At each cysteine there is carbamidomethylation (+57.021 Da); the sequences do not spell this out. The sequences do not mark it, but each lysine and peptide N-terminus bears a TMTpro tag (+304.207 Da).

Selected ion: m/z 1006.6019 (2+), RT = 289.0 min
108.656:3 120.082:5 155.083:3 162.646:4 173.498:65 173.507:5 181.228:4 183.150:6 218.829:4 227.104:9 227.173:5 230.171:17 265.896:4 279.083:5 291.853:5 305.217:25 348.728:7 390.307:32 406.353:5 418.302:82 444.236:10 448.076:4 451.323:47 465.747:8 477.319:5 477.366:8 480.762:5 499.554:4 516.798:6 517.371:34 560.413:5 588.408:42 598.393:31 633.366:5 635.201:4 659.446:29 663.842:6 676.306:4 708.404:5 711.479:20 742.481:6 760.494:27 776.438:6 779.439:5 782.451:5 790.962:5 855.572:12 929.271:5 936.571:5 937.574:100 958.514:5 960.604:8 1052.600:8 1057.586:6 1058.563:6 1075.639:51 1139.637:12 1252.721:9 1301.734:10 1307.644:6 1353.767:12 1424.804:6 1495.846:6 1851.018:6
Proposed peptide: IVAATLSDPELFK
Certainty: 99%
Lower-ranked matches: none
Modifications: only the fixed ones
Formula: C81[13C]14H156N16[15N]4O26
Precursor mass error: +2.1 ppm
Matched intensity: 69%
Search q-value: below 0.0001
From protein: Aspartate aminotransferase, cytoplasmic (Got1, P05201)
Measured neutral mass: 2011.189 Da
Stretches of unproven order: P9-E10
Explained peaks:
108.656 3 ?
120.082 5 imm F
155.083 3 ?
162.646 4 ?
173.498 65 ?
173.507 5 ?
181.228 4 ?
183.150 6 ?
218.829 4 ?
227.104 9 internal-PE
227.173 5 ?
230.171 17 ?
265.896 4 ?
279.083 5 ?
291.853 5 ?
305.217 25 whole tag
348.728 7 ?
390.307 32 a1+
406.353 5 ?
418.302 82 b1+
444.236 10 ?
448.076 4 ?
451.323 47 y1+
465.747 8 ?
477.319 5 ?
477.366 8 ?
480.762 5 ?
499.554 4 ?
516.798 6 ?
517.371 34 b2+
560.413 5 a3+
588.408 42 b3+
598.393 31 y2+
633.366 5 ?
635.201 4 ?
659.446 29 b4+
663.842 6 ?
676.306 4 ?
708.404 5 ?
711.479 20 y3+
742.481 6 b5-H2O+
760.494 27 b5+
776.438 6 ?
779.439 5 ?
782.451 5 ?
790.962 5 ?
855.572 12 b6-H2O+
929.271 5 ?
936.571 5 ?
937.574 100 y5+
958.514 5 ?
960.604 8 b7+
1052.600 8 y6+
1057.586 6 ?
1058.563 6 ?
1075.639 51 b8+
1139.637 12 y7+
1252.721 9 y8+
1301.734 10 b10+
1307.644 6 ?
1353.767 12 y9+
1424.804 6 y10+
1495.846 6 y11+
1851.018 6 ?

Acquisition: The sample comes from Mus musculus. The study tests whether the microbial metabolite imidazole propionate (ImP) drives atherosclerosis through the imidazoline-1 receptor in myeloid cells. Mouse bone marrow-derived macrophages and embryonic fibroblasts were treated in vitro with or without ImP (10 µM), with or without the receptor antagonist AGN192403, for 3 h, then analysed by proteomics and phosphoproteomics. Protease: trypsin. Fragmentation was carried out by HCD, with Orbitrap Fusion as the instrument.